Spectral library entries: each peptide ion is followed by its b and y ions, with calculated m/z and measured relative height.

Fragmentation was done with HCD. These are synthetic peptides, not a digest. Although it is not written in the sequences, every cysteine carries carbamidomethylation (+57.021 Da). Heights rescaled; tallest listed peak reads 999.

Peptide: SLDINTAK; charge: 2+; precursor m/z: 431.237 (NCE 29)
147.113	57	y1+
201.123	354	b2+
218.150	69	y2+
273.666	1	y5++
316.150	85	b3+
319.198	104	y3+
387.721	19	y7++
429.234	3	b4+
433.241	154	y4+
543.277	1	b5+
546.325	188	y5+
644.325	38	b6+
661.352	999	y6+
774.436	28	y7+

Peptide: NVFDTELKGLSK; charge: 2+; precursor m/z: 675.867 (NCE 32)
147.113	152	y1+
214.119	702	b2+
234.145	237	y2+
347.229	29	y3+
361.187	183	b3+
404.250	356	y4+
438.263	116	y8++
476.214	20	b4+
495.777	87	y9++
532.345	294	y5+
569.311	432	y10++
577.262	25	b5+
618.845	65	y11++
645.429	268	y6+
706.304	43	b6+
774.472	172	y7+
875.520	433	y8+
990.547	601	y9+
1004.505	51	b9+
1117.589	26	b10+
1137.615	999	y10+

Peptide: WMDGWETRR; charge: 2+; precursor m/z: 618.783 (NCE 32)
175.119	192	y1+
318.127	30	b2+
374.198	17	y5++
402.709	999	y6++
432.268	50	y3+
433.154	15	b3+
460.223	67	y7++
525.743	66	y8++
561.310	41	y4+
804.411	54	y6+
805.297	18	b6+
919.438	50	y7+
1050.479	23	y8+
1062.446	41	b8+

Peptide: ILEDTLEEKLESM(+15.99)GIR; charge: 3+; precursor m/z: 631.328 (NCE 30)
175.119	100	y1+
227.175	324	b2+
288.203	45	y2+
356.218	44	b3+
536.282	27	b9++
539.782	46	y9++
572.293	29	b5+
579.292	96	y5+
604.303	30	y10++
660.845	80	y11++
708.334	67	y6+
711.369	202	y12++
768.882	262	y13++
774.379	30	b13++
821.419	98	y7+
833.404	999	y14++
889.946	553	y15++
949.514	60	y8+
1078.556	72	y9+

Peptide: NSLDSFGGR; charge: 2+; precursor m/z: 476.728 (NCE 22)
175.119	29	y1+
202.082	459	b2+
232.140	24	y2+
289.162	141	y3+
315.166	232	b3+
376.190	53	y7++
419.706	64	y8++
430.193	80	b4+
436.230	161	y4+
517.225	16	b5+
523.262	361	y5+
638.289	999	y6+
751.373	690	y7+
838.405	85	y8+

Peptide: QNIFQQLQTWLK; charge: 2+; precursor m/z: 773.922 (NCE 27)
147.113	244	y1+
243.109	705	b2+
260.197	254	y2+
356.193	444	b3+
446.276	242	y3+
503.261	111	b4+
547.324	336	y4+
596.330	38	y9++
631.320	35	b5+
675.382	364	y5+
759.378	64	b6+
788.466	392	y6+
916.525	568	y7+
1044.584	599	y8+
1191.652	999	y9+
1304.736	309	y10+
1400.732	23	b11+

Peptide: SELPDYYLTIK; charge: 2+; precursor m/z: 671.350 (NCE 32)
147.113	57	y1+
217.082	999	b2+
260.197	30	y2+
330.166	69	b3+
361.245	102	y3+
427.219	3	b4+
474.329	80	y4+
506.771	430	y8++
542.246	3	b5+
563.313	38	y9++
637.392	70	y5+
800.455	158	y6+
868.372	3	b7+
915.482	177	y7+
1012.535	679	y8+
1125.619	65	y9+

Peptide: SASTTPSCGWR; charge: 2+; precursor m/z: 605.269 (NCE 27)
159.076	126	b2+
175.119	28	y1+
246.108	61	b3+
347.156	8	b4+
381.671	133	y6++
418.220	23	y3+
432.195	77	y7++
448.204	30	b5+
526.235	18	y9++
578.250	48	y4+
665.282	39	y5+
762.335	999	y6+
863.383	200	y7+
964.431	94	y8+
1051.463	104	y9+

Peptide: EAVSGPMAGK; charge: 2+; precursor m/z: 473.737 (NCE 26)
147.113	42	y1+
201.087	259	b2+
204.134	84	y2+
252.136	17	y5++
275.171	96	y3+
300.155	46	b3+
324.163	69	y7++
373.697	132	y8++
406.212	11	y4+
503.265	191	y5+
560.286	426	y6+
647.318	999	y7+
746.387	262	y8+
817.424	16	y9+

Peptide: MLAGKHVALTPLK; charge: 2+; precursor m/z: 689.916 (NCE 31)
147.113	483	y1+
245.132	378	b2+
260.197	157	y2+
316.169	133	b3+
357.250	999	y3+
373.190	64	b4+
404.729	50	b8++
439.777	124	y8++
458.297	258	y4+
501.285	85	b5+
503.824	17	y9++
511.794	72	b10++
532.335	148	y10++
560.321	123	b11++
567.853	550	y11++
571.381	61	y5+
616.863	61	b12++
624.395	274	y12++
638.344	54	b6+
642.419	266	y6+
737.413	191	b7+
741.487	244	y7+
808.450	130	b8+
878.546	548	y8+
921.534	193	b9+
1006.641	54	y9+
1022.582	414	b10+
1063.662	170	y10+
1134.699	331	y11+
1247.783	38	y12+

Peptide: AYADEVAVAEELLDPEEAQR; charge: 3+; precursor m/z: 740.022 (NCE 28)
175.119	114	y1+
235.108	112	b2+
365.180	505	y6++
374.215	41	y3+
422.693	35	y7++
550.214	46	b5+
632.300	40	y5+
649.283	129	b6+
720.320	143	b7+
729.353	999	y6+
819.388	211	b8+
844.380	695	y7+
890.425	112	b9+
957.464	310	y8+
1019.468	97	b10+
1070.548	37	y9+
1148.511	195	b11+
1261.595	104	b12+

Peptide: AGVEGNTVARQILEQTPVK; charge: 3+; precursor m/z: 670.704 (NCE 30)
129.066	53	b2+
147.113	158	y1+
228.134	201	b3+
343.234	187	y3+
357.177	95	b4+
444.282	58	y4+
478.251	34	b10++
542.281	40	b11++
572.340	50	y5+
606.359	61	y10++
629.289	33	b7+
641.878	106	y11++
691.412	147	y12++
701.383	89	y6+
741.936	164	y13++
798.957	200	y14++
814.467	122	y7+
827.468	959	y15++
891.989	999	y16++
941.523	104	y17++
970.034	66	y18++